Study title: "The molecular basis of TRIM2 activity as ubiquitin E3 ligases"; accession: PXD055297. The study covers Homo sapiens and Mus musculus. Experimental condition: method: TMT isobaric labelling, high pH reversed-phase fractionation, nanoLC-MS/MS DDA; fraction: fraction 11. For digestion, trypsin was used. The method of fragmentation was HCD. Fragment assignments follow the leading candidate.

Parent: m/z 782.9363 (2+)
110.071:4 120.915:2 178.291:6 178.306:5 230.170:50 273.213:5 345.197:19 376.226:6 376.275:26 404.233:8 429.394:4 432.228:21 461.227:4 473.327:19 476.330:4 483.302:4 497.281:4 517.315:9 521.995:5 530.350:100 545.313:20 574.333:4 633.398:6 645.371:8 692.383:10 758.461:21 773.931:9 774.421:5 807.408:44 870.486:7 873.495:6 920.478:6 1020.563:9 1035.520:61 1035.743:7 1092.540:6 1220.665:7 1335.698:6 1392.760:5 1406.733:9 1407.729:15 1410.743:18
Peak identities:
376.275 y1 +K[TMT6plex]
473.327 y2 +P
530.350 y3 +G
645.371 y4 +D
758.461 y5 +L
873.495 y6 +D
1020.563 y7 +F
1220.665 y9 +SL
345.197 b1 +[TMT6plex]-D
432.228 b2 +S
545.313 b3 +L
692.383 b4 +F
807.408 b5 +D
1035.520 b7 +LD
1092.540 b8 +G
404.233 a2
517.315 a3
773.931 parent-H2O++
774.421 parent-NH3++
230.170 tag ion
Assignment: [TMT6plex]-DSLFDLDGPK[TMT6plex]
Certainty: secure
Not ruled out: none close
Mods: a TMT 6/10/11-plex tag on the N-terminus and a TMT 6/10/11-plex tag on K10; Elemental formula: C65[13C]8H115N13[15N]2O22; Calculated monoisotopic mass: 1563.8550 Da; Mass error: +1.9 ppm; Observed mass: 1563.858 Da; Residues whose order the peaks leave open: none